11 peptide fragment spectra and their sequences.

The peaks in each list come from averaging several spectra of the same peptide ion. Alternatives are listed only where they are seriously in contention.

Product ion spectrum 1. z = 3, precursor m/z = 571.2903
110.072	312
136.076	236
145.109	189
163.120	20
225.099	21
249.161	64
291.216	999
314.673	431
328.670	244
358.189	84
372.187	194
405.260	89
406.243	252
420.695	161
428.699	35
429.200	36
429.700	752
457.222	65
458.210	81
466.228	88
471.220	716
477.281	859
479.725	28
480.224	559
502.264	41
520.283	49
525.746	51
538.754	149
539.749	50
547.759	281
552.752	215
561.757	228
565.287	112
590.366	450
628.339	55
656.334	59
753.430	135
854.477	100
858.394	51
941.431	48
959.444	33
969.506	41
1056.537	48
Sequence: (itraq4)-LC(cam)THSDTYIADK(itraq4)
Probability: 99%
Cleavages seen: 8 of 11; Residues whose order the peaks leave open: L1-H4
Assignments: H immonium = 110.072 | Y immonium = 136.076 | tag ion = 145.109 | int(HS) = 225.099 | y1 = 291.216 | b4^2+ = 328.670 | b5^2+ = 372.187 | y2 = 406.243 | b6-18^2+ = 420.695 | b6^2+ = 429.700 | b7-18^2+ = 471.220 | y3 = 477.281 | b7^2+ = 480.224 | b8-18^2+ = 552.752 | b8^2+ = 561.757 | precursor-18^3+ = 565.287 | y4 = 590.366 | a4 = 628.339 | b4 = 656.334 | y5 = 753.430 | y6 = 854.477 | b6 = 858.394 | b7-18 = 941.431 | b7 = 959.444 | y7 = 969.506 | y8 = 1056.537

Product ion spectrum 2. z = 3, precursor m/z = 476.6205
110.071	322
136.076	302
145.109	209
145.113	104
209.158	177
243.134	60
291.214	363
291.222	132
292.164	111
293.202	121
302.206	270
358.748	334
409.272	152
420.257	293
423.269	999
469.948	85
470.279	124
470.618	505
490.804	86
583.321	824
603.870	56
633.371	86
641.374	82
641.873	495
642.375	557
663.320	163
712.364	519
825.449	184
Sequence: (itraq4)-K(itraq4)VSLEYEK(itraq4)
Probability: 99%
Cleavages seen: 6 of 7; Residues whose order the peaks leave open: V2-S3
Assignments: Y immonium = 136.076 | tag ion = 145.109 | b1^2+ = 209.158 | int(LE) = 243.134 | y1 = 291.214 | y3^2+ = 292.164 | b3-18^2+ = 293.202 | b3^2+ = 302.206 | b4^2+ = 358.748 | y2 = 420.257 | b5^2+ = 423.269 | precursor-18^3+ = 470.618 | y3 = 583.321 | y4 = 712.364 | y5 = 825.449

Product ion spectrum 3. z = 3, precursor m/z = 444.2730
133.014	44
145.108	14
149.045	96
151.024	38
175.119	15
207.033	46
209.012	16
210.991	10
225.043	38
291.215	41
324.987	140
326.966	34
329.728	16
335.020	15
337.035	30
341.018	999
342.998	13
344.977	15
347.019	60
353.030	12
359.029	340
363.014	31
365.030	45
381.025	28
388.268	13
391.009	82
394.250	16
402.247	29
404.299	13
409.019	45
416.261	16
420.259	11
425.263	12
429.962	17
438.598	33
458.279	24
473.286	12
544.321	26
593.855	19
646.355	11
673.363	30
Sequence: (itraq4)-K(itraq4)LQEQLQR
Probability: 90%
Cleavages seen: 4 of 7; Residues whose order the peaks leave open: K1-Q3, L6-Q7
Assignments: tag ion = 145.108 | y1 = 175.119 | b3^2+ = 329.728 | b4^2+ = 394.250 | y3 = 416.261 | precursor-17^3+ = 438.598 | b5^2+ = 458.279 | y4 = 544.321 | y5 = 673.363

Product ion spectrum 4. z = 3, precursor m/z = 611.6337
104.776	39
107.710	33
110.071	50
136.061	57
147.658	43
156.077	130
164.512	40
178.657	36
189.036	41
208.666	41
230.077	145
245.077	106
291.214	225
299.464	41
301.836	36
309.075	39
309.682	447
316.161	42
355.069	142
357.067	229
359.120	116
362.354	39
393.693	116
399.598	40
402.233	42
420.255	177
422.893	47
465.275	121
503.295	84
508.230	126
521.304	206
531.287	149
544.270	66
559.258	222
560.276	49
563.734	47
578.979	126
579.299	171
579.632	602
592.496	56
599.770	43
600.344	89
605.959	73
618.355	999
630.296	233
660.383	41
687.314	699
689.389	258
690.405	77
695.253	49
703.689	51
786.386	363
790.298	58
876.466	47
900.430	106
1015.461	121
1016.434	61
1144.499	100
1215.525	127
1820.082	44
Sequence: (itraq4)-GQNDAGVNDEAPTEK(itraq4)
Probability: 99%
Cleavages seen: 11 of 14; Residues whose order the peaks leave open: G1-D4
Assignments: int(ND) = 230.077 | int(DE) = 245.077 | y1 = 291.214 | y4^2+ = 309.682 | int(NDE) = 359.120 | y2 = 420.255 | y3-18 = 503.295 | y3 = 521.304 | b4 = 559.258 | y4-18 = 600.344 | precursor-17^3+ = 605.959 | y4 = 618.355 | b5 = 630.296 | b6 = 687.314 | y5 = 689.389 | b7 = 786.386 | b8 = 900.430 | b9 = 1015.461 | b10 = 1144.499 | b11 = 1215.525

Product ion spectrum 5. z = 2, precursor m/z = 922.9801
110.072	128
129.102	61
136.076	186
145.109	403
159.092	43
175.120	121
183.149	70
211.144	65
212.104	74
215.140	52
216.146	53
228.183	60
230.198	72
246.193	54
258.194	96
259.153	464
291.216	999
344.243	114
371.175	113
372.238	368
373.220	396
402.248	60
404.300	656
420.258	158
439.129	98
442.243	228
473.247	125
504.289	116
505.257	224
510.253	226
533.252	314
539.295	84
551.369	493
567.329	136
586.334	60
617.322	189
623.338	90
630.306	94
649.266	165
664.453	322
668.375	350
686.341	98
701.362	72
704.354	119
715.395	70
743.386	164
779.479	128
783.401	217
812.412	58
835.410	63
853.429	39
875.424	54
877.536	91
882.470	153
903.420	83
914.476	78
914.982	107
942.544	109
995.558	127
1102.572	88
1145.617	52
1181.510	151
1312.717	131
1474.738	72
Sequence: (itraq4)-LDC(cam)PLC(cam)YDIFLK(itraq4)
Probability: 99%
Cleavages seen: 11 of 11; Residues whose order the peaks leave open: none
Assignments: Y immonium = 136.076 | tag ion = 145.109 | int(PL-28) = 183.149 | int(PL) = 211.144 | a1 = 230.198 | b1 = 258.194 | y1 = 291.216 | int(C(cam)PL) = 371.175 | b2 = 373.220 | y2 = 404.300 | int(C(cam)YD) = 439.129 | a3 = 505.257 | b3 = 533.252 | y3 = 551.369 | b4 = 630.306 | int(PLC(cam)YD) = 649.266 | y4 = 664.453 | a5 = 715.395 | b5 = 743.386 | y5 = 779.479 | a6 = 875.424 | b6 = 903.420 | precursor-17^2+ = 914.476 | precursor-17^2+ 13C = 914.982 | y6 = 942.544 | y7 = 1102.572 | b8 = 1181.510 | y9 = 1312.717

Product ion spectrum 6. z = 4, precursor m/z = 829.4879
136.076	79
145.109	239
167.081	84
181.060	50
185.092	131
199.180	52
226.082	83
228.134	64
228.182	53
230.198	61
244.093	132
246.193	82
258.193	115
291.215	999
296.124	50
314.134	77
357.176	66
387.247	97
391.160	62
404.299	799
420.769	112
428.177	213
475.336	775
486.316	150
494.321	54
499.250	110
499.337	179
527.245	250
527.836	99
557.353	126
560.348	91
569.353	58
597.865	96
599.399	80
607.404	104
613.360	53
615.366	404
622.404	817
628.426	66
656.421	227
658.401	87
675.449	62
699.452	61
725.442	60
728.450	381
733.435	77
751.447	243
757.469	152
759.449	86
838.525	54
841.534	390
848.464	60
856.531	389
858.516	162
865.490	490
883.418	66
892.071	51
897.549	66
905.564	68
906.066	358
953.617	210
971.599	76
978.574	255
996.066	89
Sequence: (itraq4)-IIQDILLTTGINK(itraq4)VPSENVLNEFAIK(itraq4)
Probability: 90%
Cleavages seen: 12 of 25; Residues whose order the peaks leave open: I2-Q3, D4-L7, T8-K13, P15-V19
Assignments: tag ion = 145.109 | int(PS-18) = 167.081 | int(PS) = 185.092 | int(IN) = 228.134 | a1 = 230.198 | int(QD) = 244.093 | b1 = 258.193 | y1 = 291.215 | int(PSE-18) = 296.124 | int(PSE) = 314.134 | int(IQD) = 357.176 | int(NK(itraq4)) = 387.247 | int(NEF) = 391.160 | y2 = 404.299 | int(PSEN) = 428.177 | y3 = 475.336 | int(NK(itraq4)V) = 486.316 | b3 = 499.337 | int(PSENV) = 527.245 | int(GINK(itraq4)) = 557.353 | int(INK(itraq4)V) = 599.399 | y4 = 622.404 | y5-18 = 733.435 | y5 = 751.447 | y6-17 = 848.464 | b13^2+ = 856.531 | y6 = 865.490 | b14-17^2+ = 897.549 | b14^2+ = 906.066 | b7 = 953.617 | y7 = 978.574

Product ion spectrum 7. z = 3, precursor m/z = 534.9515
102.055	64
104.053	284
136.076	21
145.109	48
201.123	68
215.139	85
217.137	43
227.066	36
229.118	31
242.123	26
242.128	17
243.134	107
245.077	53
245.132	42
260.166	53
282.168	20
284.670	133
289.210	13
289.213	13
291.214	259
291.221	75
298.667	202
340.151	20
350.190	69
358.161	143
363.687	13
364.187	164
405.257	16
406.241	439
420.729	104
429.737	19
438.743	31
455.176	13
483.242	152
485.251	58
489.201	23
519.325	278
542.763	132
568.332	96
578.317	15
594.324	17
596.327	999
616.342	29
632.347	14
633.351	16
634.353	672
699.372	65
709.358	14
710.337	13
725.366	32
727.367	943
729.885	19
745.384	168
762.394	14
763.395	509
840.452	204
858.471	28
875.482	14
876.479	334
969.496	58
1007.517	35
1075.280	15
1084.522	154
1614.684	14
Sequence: (itraq4)-HSNLMLEDLDK(itraq4)
Probability: 99%
Cleavages seen: 9 of 10; Residues whose order the peaks leave open: S2-N3
Assignments: E immonium = 102.055 | M immonium = 104.053 | tag ion = 145.109 | int(DL-28) = 201.123 | int(LE-28) = 215.139 | int(LM-28) = 217.137 | int(ED-18) = 227.066 | int(DL) = 229.118 | b3^2+ = 242.123 | int(LE) = 243.134 | int(ED) = 245.077 | int(LM) = 245.132 | y3^2+ = 260.166 | b1 = 282.168 | y1 = 291.214 | b4^2+ = 298.667 | int(LED-18) = 340.151 | int(LED) = 358.161 | b5^2+ = 364.187 | y2 = 406.241 | b6^2+ = 420.729 | y6-18^2+ = 429.737 | y6^2+ = 438.743 | b3 = 483.242 | b7^2+ = 485.251 | int(MLED) = 489.201 | y3 = 519.325 | b8^2+ = 542.763 | a4 = 568.332 | b4-18 = 578.317 | b4 = 596.327 | y4-18 = 616.342 | y4 = 634.353 | a5 = 699.372 | b5-18 = 709.358 | b5-17 = 710.337 | b5 = 727.367 | y5-18 = 745.384 | y5 = 763.395 | b6 = 840.452 | y6-18 = 858.471 | y6 = 876.479 | b7 = 969.496 | y7 = 1007.517 | b8 = 1084.522

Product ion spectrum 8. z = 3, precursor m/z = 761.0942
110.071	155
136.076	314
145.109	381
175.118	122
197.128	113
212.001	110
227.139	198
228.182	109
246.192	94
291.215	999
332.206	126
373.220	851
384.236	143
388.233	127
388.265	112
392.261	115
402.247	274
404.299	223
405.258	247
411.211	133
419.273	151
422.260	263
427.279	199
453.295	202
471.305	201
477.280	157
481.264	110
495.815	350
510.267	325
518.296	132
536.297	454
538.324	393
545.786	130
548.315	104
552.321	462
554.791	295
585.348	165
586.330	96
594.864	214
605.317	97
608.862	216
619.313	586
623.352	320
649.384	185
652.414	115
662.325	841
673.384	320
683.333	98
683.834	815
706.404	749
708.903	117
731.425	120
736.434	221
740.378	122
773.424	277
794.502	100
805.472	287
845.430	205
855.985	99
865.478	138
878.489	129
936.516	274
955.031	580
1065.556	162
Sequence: (itraq4)-IDPTK(itraq4)PYIEAEIIYATR
Probability: 99%
Cleavages seen: 11 of 16; Residues whose order the peaks leave open: I1-D2, P3-T4, P6-Y7, Y14-T16
Assignments: Y immonium = 136.076 | tag ion = 145.109 | y1 = 175.118 | b2 = 373.220 | b5^2+ = 422.260 | int(PTK(itraq4)-18) = 453.295 | int(PTK(itraq4)) = 471.305 | y4 = 510.267 | b7^2+ = 552.321 | int(DPTK(itraq4)) = 586.330 | b8^2+ = 608.862 | y5 = 623.352 | b9^2+ = 673.384 | b10^2+ = 708.903 | int(PTK(itraq4)PY) = 731.425 | y6 = 736.434 | b11^2+ = 773.424 | y13^2+ = 855.985 | y7 = 865.478 | y8 = 936.516 | y15^2+ = 955.031 | y9 = 1065.556

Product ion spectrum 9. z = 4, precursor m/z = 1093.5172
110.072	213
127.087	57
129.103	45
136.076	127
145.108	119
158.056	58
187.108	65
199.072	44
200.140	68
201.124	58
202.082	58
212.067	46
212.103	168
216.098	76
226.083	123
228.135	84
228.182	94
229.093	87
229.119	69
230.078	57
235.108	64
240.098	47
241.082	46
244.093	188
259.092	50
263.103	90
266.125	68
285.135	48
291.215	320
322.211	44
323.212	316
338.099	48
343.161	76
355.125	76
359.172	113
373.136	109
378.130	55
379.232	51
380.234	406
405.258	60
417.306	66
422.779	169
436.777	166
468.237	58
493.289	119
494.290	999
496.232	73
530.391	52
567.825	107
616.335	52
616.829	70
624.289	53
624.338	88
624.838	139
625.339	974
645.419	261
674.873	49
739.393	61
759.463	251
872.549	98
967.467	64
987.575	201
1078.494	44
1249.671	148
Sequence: (itraq4)-K(itraq4)IDNIDFDVENEEFPNFHQEQNGEVQK(itraq4)NETSNM
Probability: 90%
Cleavages seen: 11 of 32; Residues whose order the peaks leave open: N11-Q26, K27-M33
Assignments: H immonium = 110.072 | tag ion = 145.108 | int(NI-28) = 200.140 | int(ID-28) = 201.124 | int(SN) = 202.082 | int(PN) = 212.103 | int(EN-28) = 216.098 | int(EN-18) = 226.083 | int(NI) = 228.135 | int(ID) = 229.119 | int(DN) = 230.078 | int(DF-28) = 235.108 | int(EE-18) = 241.082 | int(EN) = 244.093 | int(EE) = 259.092 | int(DF) = 263.103 | int(HQ) = 266.125 | int(FH) = 285.135 | b3^2+ = 323.212 | int(IDN) = 343.161 | int(ENE-18) = 355.125 | int(FPN) = 359.172 | int(ENE) = 373.136 | int(DFD) = 378.130 | b4^2+ = 380.234 | b1 = 417.306 | b5^2+ = 436.777 | b6^2+ = 494.290 | int(PNFH) = 496.232 | b2 = 530.391 | b7^2+ = 567.825 | b8-18^2+ = 616.335 | b8-17^2+ = 616.829 | int(PNFHQ) = 624.289 | b8^2+ = 625.339 | b3 = 645.419 | b9^2+ = 674.873 | b10^2+ = 739.393 | b4 = 759.463 | b5 = 872.549 | y7 = 967.467 | b6 = 987.575 | y8-17 = 1078.494 | b8 = 1249.671

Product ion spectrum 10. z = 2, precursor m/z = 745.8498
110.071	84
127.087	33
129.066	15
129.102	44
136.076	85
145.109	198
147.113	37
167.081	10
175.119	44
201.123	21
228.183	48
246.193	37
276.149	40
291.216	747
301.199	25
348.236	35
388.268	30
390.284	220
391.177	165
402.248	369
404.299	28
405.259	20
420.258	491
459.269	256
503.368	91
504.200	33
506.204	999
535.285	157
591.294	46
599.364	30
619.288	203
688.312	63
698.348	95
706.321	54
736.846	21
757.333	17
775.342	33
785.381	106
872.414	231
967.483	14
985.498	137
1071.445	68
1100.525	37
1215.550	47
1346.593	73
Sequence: (itraq4)-MDDISSYDEK(itraq4)
Probability: 99%
Cleavages seen: 9 of 9; Residues whose order the peaks leave open: none
Assignments: Y immonium = 136.076 | tag ion = 145.109 | int(IS) = 201.123 | b1 = 276.149 | y1 = 291.216 | b2 = 391.177 | y2-18 = 402.248 | y2 = 420.258 | b3 = 506.204 | y3 = 535.285 | a4 = 591.294 | b4 = 619.288 | b5-18 = 688.312 | y4 = 698.348 | b5 = 706.321 | precursor-18^2+ = 736.846 | b6-18 = 775.342 | y5 = 785.381 | y6 = 872.414 | y7-18 = 967.483 | y7 = 985.498 | b8 = 1071.445 | y8 = 1100.525 | y9 = 1215.550

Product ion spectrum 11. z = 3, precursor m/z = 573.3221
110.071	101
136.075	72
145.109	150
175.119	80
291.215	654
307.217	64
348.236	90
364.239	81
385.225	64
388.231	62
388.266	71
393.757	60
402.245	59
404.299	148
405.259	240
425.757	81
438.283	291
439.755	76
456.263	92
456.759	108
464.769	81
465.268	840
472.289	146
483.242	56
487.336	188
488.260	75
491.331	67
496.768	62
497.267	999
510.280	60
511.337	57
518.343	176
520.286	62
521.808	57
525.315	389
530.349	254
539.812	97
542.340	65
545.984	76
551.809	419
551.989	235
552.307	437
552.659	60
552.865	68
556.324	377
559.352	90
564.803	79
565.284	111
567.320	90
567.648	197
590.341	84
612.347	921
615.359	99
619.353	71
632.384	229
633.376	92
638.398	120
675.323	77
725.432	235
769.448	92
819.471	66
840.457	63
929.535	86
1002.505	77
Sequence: (itraq4)-K(itraq4)IM(ox)NSDISSFK(itraq4)
Probability: 99%
Cleavages seen: 6 of 10; Residues whose order the peaks leave open: K1-S5
Assignments: tag ion = 145.109 | y1 = 291.215 | y2 = 438.283 | b5^2+ = 439.755 | b6-18^2+ = 488.260 | b6^2+ = 497.267 | y3 = 525.315 | precursor-64^3+ = 551.989 | precursor-18^3+ = 567.320 | precursor-17^3+ = 567.648 | y4 = 612.347 | y5 = 725.432 | y6 = 840.457 | b6-64 = 929.535

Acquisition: The sample comes from Plasmodium falciparum. Fragment ions were generated by HCD.